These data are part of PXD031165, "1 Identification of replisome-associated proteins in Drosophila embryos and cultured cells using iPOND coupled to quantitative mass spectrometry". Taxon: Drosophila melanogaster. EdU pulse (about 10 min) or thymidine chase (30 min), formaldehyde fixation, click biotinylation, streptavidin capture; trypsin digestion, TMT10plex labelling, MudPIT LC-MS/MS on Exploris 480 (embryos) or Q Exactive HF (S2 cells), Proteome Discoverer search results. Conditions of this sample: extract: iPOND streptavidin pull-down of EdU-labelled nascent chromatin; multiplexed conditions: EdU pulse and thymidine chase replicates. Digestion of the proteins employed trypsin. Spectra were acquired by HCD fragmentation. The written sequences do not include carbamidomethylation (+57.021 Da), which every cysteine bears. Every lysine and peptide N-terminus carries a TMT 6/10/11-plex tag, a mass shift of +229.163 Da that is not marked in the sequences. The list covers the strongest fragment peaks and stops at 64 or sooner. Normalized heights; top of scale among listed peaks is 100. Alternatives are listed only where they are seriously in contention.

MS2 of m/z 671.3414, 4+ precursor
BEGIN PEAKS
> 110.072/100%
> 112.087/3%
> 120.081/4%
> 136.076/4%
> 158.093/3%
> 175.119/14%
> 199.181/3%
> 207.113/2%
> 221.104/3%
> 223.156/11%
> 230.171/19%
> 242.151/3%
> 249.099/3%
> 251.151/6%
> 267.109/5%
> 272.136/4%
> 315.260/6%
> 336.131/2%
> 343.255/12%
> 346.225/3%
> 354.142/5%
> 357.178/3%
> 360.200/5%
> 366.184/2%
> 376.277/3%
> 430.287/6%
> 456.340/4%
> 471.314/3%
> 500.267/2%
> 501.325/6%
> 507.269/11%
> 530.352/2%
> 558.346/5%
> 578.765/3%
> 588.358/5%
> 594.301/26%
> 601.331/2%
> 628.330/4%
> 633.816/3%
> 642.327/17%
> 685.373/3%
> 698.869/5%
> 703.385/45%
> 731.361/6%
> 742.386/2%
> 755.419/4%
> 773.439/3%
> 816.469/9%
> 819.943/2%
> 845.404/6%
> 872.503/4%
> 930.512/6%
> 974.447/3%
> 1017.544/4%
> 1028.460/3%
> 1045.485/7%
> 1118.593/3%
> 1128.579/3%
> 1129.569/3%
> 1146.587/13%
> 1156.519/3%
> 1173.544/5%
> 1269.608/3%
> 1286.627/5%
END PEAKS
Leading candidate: ISASDLNSEHIIQAENHSFANR
ID confidence: 0.99
Not ruled out: none found
Molecular formula: C111[13C]4H181N34[15N]O39; Calculated mass: 2681.3360 Da; Precursor error: +0.2 ppm; Cleavages seen: 20 of 21; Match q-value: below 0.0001; From protein: Host cell factor (Hcf, Q9V4C8); Order not fixed by the main ion series: A20-N21
Matched peaks:
BEGIN PEAKS
> 110.072/100% "Imm-H"
> 112.087/3% "Imm-R-NH3"
> 120.081/4% "Imm-F"
> 136.076/4% "n/a"
> 158.093/3% "y1-NH3"
> 175.119/14% "y1"
> 199.181/3% "n/a"
> 207.113/2% "n/a"
> 221.104/3% "n/a"
> 223.156/11% "int(HI-CO)"
> 230.171/19% "intact tag"
> 242.151/3% "int(IQ)"
> 249.099/3% "int(EH-H2O)"
> 251.151/6% "int(HI)"
> 267.109/5% "int(EH)"
> 272.136/4% "y2-NH3"
> 315.260/6% "a1"
> 336.131/2% "int(SEH-H2O)"
> 343.255/12% "b1"
> 346.225/3% "n/a"
> 354.142/5% "int(SEH)"
> 357.178/3% "y6-H2O++"
> 360.200/5% "y3"
> 366.184/2% "y6++"
> 376.277/3% "n/a"
> 430.287/6% "b2"
> 456.340/4% "n/a"
> 471.314/3% "n/a"
> 500.267/2% "n/a"
> 501.325/6% "b3"
> 507.269/11% "y4"
> 530.352/2% "n/a"
> 558.346/5% "n/a"
> 578.765/3% "y10-NH3++"
> 588.358/5% "b4"
> 594.301/26% "y5"
> 601.331/2% "n/a"
> 628.330/4% "n/a"
> 633.816/3% "b10-NH3++"
> 642.327/17% "b10++"
> 685.373/3% "b5-H2O"
> 698.869/5% "b11++"
> 703.385/45% "b5"
> 731.361/6% "y6"
> 742.386/2% "n/a"
> 755.419/4% "n/a"
> 773.439/3% "n/a"
> 816.469/9% "b6"
> 819.943/2% "n/a"
> 845.404/6% "y7"
> 872.503/4% "n/a"
> 930.512/6% "b7"
> 974.447/3% "y8"
> 1017.544/4% "b8"
> 1028.460/3% "y9-NH3"
> 1045.485/7% "y9"
> 1118.593/3% "a9"
> 1128.579/3% "b9-H2O"
> 1129.569/3% "b9-NH3"
> 1146.587/13% "b9"
> 1156.519/3% "y10-NH3"
> 1173.544/5% "y10"
> 1269.608/3% "y11-NH3"
> 1286.627/5% "y11"
END PEAKS